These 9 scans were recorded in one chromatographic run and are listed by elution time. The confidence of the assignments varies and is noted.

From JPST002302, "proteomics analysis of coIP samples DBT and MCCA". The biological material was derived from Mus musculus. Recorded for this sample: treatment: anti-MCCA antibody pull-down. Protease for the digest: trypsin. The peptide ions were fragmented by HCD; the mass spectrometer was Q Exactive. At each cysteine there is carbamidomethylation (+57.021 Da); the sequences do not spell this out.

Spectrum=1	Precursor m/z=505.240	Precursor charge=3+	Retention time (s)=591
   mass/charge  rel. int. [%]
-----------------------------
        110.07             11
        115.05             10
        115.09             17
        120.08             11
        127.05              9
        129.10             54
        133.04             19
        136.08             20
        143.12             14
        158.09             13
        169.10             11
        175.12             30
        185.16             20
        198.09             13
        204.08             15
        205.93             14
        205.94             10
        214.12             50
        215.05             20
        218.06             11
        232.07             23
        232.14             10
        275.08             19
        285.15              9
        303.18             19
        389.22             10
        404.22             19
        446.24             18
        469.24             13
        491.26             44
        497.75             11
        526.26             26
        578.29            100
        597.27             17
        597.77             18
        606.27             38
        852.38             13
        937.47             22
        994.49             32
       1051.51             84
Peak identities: y_1 at 175.12, y_2 at 232.14, y_3 at 303.18, y_4 at 404.22, y_5 at 491.26, y_6 at 578.29, b_2 at 115.05, b_3 at 214.12, b_4 at 285.15, y_1-NH3 at 158.09, y_9-H2O at 937.47, y_9-H2O^2 at 469.24, y_10-H2O at 994.49, y_10-H2O^2 at 497.75, y_11-H2O at 1051.51, y_11-H2O^2 at 526.26, y_12-H2O^2 at 606.27, int(AC-CO) at 204.08, int(CG) at 218.06, int(AC) at 232.07, int(CGG) at 275.08, immonium C(cam) at 133.04, immonium Y at 136.08
Candidates:
- GGVACGGLTYSSTAGR - 99%
Calculated mass: 1512.6991 Da | Cleavages seen: 9 of 15

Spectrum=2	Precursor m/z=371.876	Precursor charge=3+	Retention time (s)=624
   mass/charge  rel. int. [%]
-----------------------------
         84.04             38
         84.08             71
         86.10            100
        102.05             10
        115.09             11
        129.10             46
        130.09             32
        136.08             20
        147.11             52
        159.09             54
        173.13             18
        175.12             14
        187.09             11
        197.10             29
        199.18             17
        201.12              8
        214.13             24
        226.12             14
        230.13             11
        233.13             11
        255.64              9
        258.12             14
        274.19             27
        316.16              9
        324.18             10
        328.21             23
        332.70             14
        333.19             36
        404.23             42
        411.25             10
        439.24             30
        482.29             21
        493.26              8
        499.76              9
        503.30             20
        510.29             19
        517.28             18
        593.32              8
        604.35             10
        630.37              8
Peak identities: y_1 at 147.11, y_2 at 333.19, y_3 at 404.23, b_2 at 214.13, b_4 at 439.24, b_5^2 at 255.64, y_1-H2O at 129.10, y_1-NH3 at 130.09, y_2-NH3 at 316.16, b_2-NH3 at 197.10, a_4 at 411.25, int(TV-CO) at 173.13, int(TV) at 201.12, int(PQ) at 226.12, int(AW-CO) at 230.13, int(AW) at 258.12, immonium Q-NH3 at 84.04, immonium K-NH3 at 84.08, immonium W at 159.09
Candidates:
- GRPQATVAWK - 99%
Calculated mass: 1112.6091 Da | Cleavages seen: 6 of 9

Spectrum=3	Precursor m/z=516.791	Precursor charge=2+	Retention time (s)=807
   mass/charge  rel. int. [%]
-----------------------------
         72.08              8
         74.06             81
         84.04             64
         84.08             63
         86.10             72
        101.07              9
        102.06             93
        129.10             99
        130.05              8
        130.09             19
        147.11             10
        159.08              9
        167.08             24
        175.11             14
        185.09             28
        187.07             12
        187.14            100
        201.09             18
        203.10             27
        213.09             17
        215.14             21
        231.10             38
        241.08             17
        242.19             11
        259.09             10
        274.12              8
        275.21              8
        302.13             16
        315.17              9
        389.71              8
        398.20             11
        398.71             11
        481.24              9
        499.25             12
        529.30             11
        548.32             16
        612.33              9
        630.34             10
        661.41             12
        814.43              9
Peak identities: y_1 at 147.11, y_2 at 275.21, y_4 at 548.32, y_5 at 661.41, b_2 at 259.09, y_1-H2O at 129.10, y_1-NH3 at 130.09, b_2-H2O at 241.08, a_1 at 102.06, a_2 at 231.10, immonium E-H2O at 84.04, immonium K-NH3 at 84.08, immonium L/I at 86.10
Candidates:
- EELLCLKK - 50%
- EELICLKK - 50%
The sequence fits with Ile and with Leu.

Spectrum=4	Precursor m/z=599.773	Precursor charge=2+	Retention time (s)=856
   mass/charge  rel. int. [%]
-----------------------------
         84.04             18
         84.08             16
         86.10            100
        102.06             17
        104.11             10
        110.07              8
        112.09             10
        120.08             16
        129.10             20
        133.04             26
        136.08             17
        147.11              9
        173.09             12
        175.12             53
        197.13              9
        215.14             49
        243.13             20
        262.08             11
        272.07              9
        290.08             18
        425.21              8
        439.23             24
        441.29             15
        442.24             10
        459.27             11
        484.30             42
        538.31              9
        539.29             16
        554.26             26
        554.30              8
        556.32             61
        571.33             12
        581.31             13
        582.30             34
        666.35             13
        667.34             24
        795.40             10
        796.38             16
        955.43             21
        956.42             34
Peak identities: y_1 at 175.12, y_3 at 439.23, y_4 at 554.26, y_5 at 667.34, y_6 at 796.38, y_7 at 956.42, b_2 at 243.13, a_2 at 215.14, int(EC-CO) at 262.08, int(EC-H2O) at 272.07, int(EC) at 290.08, immonium E-H2O at 84.04, immonium L/I at 86.10, immonium E at 102.06, immonium R-NH3 at 112.09, immonium C(cam) at 133.04, immonium Y at 136.08
Candidates:
- LECEIDTYR - 99%
Calculated mass: 1197.5336 Da | Cleavages seen: 6 of 8

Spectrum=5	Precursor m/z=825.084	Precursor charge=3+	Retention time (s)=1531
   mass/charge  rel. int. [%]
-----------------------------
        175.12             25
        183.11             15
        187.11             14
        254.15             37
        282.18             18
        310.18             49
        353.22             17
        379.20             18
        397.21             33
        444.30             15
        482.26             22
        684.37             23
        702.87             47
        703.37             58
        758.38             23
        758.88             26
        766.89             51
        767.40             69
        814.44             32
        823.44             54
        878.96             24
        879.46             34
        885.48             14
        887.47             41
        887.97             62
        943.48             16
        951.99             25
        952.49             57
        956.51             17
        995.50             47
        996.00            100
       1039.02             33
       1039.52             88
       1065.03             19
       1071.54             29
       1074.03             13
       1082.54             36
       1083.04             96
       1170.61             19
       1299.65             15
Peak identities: y_1 at 175.12, y_3 at 444.30, y_11^2 at 702.87, y_12^2 at 766.89, y_13^2 at 823.44, y_14^2 at 887.47, y_15^2 at 951.99, y_16^2 at 995.50, y_17^2 at 1039.02, y_18^2 at 1082.54, b_3 at 310.18, b_4 at 397.21, y_12-NH3^2 at 758.38, y_14-NH3^2 at 878.96, y_15-NH3^2 at 943.48, y_18-NH3^2 at 1074.03, b_4-H2O at 379.20, a_2 at 183.11, a_3 at 282.18, int(VS) at 187.11, y_11^2 isotope at 703.37, y_12-NH3^2 isotope at 758.88, y_12^2 isotope at 767.40, y_14-NH3^2 isotope at 879.46, y_14^2 isotope at 887.97, y_16^2 isotope at 996.00
Candidates:
- (pyro)-QVVSSSEQLQSCQTEIIELRR - 99%
Calculated mass: 2472.2279 Da | Cleavages seen: 10 of 20

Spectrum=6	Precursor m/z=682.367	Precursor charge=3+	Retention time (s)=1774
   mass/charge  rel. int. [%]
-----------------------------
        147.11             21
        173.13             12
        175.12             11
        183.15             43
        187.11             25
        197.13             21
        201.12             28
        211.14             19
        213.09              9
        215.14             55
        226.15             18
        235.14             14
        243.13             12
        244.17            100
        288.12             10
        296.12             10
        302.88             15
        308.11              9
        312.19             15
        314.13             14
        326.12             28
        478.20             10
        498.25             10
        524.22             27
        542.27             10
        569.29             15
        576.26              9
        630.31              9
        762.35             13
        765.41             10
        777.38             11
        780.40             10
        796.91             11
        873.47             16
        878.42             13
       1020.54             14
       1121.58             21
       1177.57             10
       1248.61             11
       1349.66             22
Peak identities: y_1 at 147.11, y_2 at 244.17, y_8 at 873.47, y_9 at 1020.54, y_10 at 1121.58, y_15^2 at 796.91, b_2 at 243.13, y_2-H2O at 226.15, y_4-H2O^2 at 235.14, a_2 at 215.14, a_3 at 312.19, int(TAD) at 288.12, int(PLTAD) at 498.25, int(PLTADA) at 569.29
Candidates:
- ELPLTADALTFAEVSKDPK - 90%
Calculated mass: 2044.0728 Da | Cleavages seen: 7 of 18

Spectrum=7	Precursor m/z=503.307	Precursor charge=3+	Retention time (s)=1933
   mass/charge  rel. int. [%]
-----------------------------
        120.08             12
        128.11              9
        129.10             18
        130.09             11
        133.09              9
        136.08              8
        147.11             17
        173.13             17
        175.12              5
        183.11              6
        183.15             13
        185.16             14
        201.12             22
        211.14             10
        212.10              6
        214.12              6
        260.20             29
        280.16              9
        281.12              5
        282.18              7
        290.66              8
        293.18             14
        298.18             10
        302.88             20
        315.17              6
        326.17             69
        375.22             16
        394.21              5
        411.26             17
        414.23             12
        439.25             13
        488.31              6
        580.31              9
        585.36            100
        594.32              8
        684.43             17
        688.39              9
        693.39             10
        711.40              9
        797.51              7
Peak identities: y_1 at 147.11, y_2 at 260.20, y_3 at 375.22, y_4 at 488.31, y_5 at 585.36, y_5^2 at 293.18, y_6 at 684.43, y_7 at 797.51, b_2 at 201.12, b_4 at 414.23, b_7 at 711.40, y_1-H2O at 129.10, y_1-NH3 at 130.09, b_2-H2O at 183.11, b_3-H2O at 282.18, b_6-H2O at 580.31, b_7-H2O at 693.39, a_2 at 173.13, int(PL-CO) at 183.15, int(PL) at 211.14, int(NP) at 212.10, int(VN) at 214.12, int(PSL-H2O) at 280.16, int(PSL) at 298.18, int(TVN) at 315.17, int(PLD) at 326.17, int(PSLL) at 411.26, int(PLDL) at 439.25
Candidates:
- VTVNPSLLVPLDLK - 99%
Calculated mass: 1506.9021 Da | Cleavages seen: 9 of 13

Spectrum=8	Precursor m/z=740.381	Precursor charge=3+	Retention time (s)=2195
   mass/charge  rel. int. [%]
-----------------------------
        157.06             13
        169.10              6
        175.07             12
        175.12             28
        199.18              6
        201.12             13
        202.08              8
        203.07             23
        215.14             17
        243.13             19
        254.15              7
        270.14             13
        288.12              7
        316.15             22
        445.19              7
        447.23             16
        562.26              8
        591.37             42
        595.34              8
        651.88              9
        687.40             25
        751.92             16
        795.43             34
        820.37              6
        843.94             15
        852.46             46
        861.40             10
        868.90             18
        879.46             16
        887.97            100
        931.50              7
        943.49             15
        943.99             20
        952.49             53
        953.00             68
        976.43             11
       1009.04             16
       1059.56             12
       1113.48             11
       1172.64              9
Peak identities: y_1 at 175.12, y_4 at 591.37, y_9^2 at 595.34, y_10^2 at 651.88, y_11^2 at 687.40, y_12^2 at 751.92, y_13^2 at 795.43, y_14^2 at 852.46, y_15^2 at 887.97, y_16^2 at 952.49, y_17^2 at 1009.04, b_2 at 203.07, b_3 at 316.15, b_4 at 445.19, y_7-NH3 at 931.50, y_8-NH3 at 1059.56, y_9-NH3 at 1172.64, y_14-NH3^2 at 843.94, y_15-NH3^2 at 879.46, y_16-H2O^2 at 943.49, y_16-NH3^2 at 943.99, a_2 at 175.07, int(NS) at 202.08, int(LE-CO) at 215.14, int(LE) at 243.13, int(SEA) at 288.12, y_16^2 isotope at 953.00
Candidates:
- SDLEANSEALIQEIDFLRR - 99%
Calculated mass: 2218.1230 Da | Cleavages seen: 11 of 18

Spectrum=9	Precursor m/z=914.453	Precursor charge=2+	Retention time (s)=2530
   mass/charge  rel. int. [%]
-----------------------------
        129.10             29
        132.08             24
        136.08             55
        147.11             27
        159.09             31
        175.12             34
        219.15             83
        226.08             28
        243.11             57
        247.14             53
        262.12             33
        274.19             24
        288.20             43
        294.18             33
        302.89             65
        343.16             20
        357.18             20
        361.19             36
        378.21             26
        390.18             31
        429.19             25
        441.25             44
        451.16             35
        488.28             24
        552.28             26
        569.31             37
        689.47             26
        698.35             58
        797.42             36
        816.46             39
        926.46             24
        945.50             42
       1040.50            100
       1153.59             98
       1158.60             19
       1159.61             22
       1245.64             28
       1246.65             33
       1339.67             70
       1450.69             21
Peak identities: y_1 at 147.11, y_2 at 294.18, y_3 at 441.25, y_4 at 569.31, y_5 at 698.35, y_6 at 797.42, y_7 at 926.46, y_8 at 1040.50, y_9 at 1153.59, y_10 at 1339.67, b_2 at 247.14, b_3 at 361.19, y_1-H2O at 129.10, y_4-NH3 at 552.28, y_11-NH3 at 1450.69, a_2 at 219.15, int(NQ) at 243.11, int(FN) at 262.12, int(NEV) at 343.16, int(LNE) at 357.18, int(FNQ) at 390.18, int(NQW) at 429.19, immonium W at 159.09
Candidates:
- VFNQWLNEVEQFFK - 99%
Calculated mass: 1826.8992 Da | Cleavages seen: 12 of 13